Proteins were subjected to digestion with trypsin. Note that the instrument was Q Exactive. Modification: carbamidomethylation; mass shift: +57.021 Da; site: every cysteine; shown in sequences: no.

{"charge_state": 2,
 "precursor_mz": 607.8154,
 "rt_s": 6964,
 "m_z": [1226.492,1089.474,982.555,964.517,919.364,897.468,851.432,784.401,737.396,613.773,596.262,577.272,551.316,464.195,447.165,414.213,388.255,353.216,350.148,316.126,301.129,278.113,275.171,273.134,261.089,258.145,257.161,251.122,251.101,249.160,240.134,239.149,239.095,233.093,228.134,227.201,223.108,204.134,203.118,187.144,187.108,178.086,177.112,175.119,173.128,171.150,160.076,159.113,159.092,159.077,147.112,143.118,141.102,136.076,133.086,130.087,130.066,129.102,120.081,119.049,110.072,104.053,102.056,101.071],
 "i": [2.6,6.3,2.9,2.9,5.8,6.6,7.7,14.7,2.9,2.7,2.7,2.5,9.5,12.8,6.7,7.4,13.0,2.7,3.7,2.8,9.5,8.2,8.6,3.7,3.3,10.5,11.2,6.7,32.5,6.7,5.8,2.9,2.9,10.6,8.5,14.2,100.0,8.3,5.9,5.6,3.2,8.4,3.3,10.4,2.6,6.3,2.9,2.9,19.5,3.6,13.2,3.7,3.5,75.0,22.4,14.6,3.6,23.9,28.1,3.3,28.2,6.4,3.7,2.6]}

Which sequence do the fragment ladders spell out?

The neutral mass calculated from the precursor m/z 607.8154 and charge 2+ is 1213.616 Da.

Start at 19.018 (water plus a proton) and follow the y series from the C-terminus:
y1 147.112: +128.094 = K
y2 275.171: +128.059 = Q
y3 388.255: +113.084 = L/I
y4 551.316: +163.061 = Y
y5 737.396: +186.080 = W
y6 851.432: +114.036 = N
y7 964.517: +113.085 = L/I
Remaining mass between the last y ion and MH+: 250.11 = perhaps S + Y (order unknown)

Reading, N- to C-terminus: <250.11>LNWYLQK (unresolved stretches are given as masses). Each L may be isoleucine.

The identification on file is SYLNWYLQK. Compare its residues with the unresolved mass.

SY accounts for the 250.11 gap (calc. 250.095).
Whole peptide: calculated 1213.613 Da, measured 1213.616.

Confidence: very high
Peak identities:
101.071,imm(Q)
129.102,y1-H2O
130.087,y1-NH3
136.076,imm(Y)
147.112,y1
159.092,imm(W)
223.108,a2
228.134,internal-LN
233.093,b2-H2O
251.101,b2
257.161,y2-H2O
258.145,y2-NH3
273.134,internal-NW-CO
275.171,y2
301.129,internal-NW
350.148,internal-WY
388.255,y3
414.213,internal-LNW
551.316,y4
577.272,internal-YLNW
737.396,y5
851.432,y6
964.517,y7